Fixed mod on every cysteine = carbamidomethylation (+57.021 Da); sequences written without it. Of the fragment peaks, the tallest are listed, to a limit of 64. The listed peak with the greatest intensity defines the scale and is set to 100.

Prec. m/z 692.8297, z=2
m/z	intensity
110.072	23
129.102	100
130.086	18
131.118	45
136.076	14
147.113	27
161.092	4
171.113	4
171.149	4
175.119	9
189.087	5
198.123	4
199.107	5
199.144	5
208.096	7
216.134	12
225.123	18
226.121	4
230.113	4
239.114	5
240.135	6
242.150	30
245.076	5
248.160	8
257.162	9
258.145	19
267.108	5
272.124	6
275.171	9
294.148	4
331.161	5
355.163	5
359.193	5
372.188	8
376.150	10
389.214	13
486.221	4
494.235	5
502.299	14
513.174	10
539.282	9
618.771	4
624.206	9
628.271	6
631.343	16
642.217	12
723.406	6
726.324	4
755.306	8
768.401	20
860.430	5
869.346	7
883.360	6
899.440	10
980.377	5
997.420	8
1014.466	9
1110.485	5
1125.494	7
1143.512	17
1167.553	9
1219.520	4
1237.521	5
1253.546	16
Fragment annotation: y1 +K 147.113 | y2 +Q 275.171 | y3 +N 389.214 | y4 +L 502.299 | y5 +E 631.343 | y6 +H 768.401 | y7 +M 899.440 | y8 +D 1014.466 | y9 +E 1143.512 | b2 +LQ 242.150 | b4 +ED 486.221 | b7 +MHE 883.360 | b9 +LN 1110.485 | y1-H2O 129.102 | y1-NH3 130.086 | y2-H2O 257.162 | y2-NH3 258.145 | y3-NH3 372.188 | y9-H2O 1125.494 | y10-H2O 1253.546 | b2-NH3 225.123 | internal-HE-CO 239.114 | internal-ED 245.076 | internal-HE 267.108 | internal-HELN 494.235 | internal-EDMH 513.174 | H immonium 110.072
Match: LQEDMHELNQK (prob. 99%)
Modifications: none; Calculated mass: 1383.6453 Da; Mass error: -0.3 ppm; Share of listed intensity explained: 61%; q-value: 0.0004; Observed mass: 1383.645 Da; Residues the ladder does not order: L1-Q2

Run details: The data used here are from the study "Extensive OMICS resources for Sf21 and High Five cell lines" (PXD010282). Organisms in this study: Spodoptera frugiperda and Trichoplusia ni. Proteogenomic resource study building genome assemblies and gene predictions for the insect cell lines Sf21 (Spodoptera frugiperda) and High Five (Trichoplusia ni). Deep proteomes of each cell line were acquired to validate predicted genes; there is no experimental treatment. The sample: strain: Sf21; material: cells; extract: tryptic peptides, high pH reversed-phase prefractionated; method: MaxQuant Andromeda peak list, HCD FTMS. Cleaved with trypsin. These are deconvoluted peaks, so an ion of higher charge, the precursor included, can appear at its 1+ m/z.